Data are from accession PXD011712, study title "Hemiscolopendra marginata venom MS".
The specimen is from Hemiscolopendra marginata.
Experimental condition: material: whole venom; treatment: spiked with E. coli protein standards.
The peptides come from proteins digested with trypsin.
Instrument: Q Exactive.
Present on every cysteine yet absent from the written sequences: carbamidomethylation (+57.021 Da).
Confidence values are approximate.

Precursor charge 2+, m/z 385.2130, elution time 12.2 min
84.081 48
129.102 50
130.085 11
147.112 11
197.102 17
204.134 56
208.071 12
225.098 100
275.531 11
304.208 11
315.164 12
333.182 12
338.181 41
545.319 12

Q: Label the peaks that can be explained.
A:
84.08,K-NH3 immonium
129.10,y1-H2O
130.09,y1-NH3
147.11,y1
197.10,a2
204.13,y2
225.10,b2
315.16,y3-H2O
338.18,b3

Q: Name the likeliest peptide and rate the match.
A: SHIVEGK
Certainty: firm

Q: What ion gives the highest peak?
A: m/z: 225.098 | Ion: b2 | Description: the first 2 residues (SH), charge 1+